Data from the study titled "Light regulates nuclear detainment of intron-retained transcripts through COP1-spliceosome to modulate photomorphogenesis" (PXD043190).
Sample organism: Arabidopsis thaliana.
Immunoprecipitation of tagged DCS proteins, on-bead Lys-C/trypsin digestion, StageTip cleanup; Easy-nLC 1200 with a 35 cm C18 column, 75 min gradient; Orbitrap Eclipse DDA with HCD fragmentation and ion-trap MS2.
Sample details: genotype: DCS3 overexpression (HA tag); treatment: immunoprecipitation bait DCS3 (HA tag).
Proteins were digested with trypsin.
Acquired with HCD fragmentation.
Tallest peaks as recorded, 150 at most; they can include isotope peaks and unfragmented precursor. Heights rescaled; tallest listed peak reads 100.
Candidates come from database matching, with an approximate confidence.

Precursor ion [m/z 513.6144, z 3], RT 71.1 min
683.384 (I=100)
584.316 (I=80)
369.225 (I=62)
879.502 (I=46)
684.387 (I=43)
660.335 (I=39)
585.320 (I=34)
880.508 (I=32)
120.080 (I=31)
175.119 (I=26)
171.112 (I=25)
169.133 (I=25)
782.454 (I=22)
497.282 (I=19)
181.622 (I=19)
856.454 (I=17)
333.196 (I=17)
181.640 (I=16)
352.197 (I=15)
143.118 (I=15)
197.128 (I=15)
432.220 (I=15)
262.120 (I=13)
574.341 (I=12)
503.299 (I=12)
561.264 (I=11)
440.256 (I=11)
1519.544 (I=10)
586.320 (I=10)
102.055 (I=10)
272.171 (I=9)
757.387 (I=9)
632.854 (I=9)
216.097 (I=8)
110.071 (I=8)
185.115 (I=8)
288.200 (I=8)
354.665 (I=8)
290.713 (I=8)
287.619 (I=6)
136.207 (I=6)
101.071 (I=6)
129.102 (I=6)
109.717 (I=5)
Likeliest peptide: VAFGGVEPVVSQPPR, probability 99%
Modifications: none; Chemical formula: C70H111N19O20; Theoretical neutral mass: 1537.8253 Da; Mass error: -2.5 ppm; Share of listed intensity explained: 82%; Cleavages seen: 10 of 14; Precursor neutral mass: 1537.821 Da; Order not shown by the fragments: V1-A2, F3-G5, V6-E7
Explained peaks: 683.384 y6; 584.316 y5; 369.225 y3; 879.502 y8; 684.387 y6 isotope; 660.335 b7; 585.320 y5 isotope; 880.508 y8 isotope; 120.080 imm F; 175.119 y1; 171.112 b2; 169.133 int(PV-CO); 782.454 y7; 497.282 y4; 856.454 b9; 352.197 y3-NH3; 143.118 a2; 197.128 int(PV); 432.220 b5; 262.120 int(FGG); 440.256 y8 2+; 586.320 y5 2nd isotope; 102.055 imm E; 272.171 y2; 757.387 b8; 216.097 int(SQ); 185.115 y3 2+; 101.071 imm Q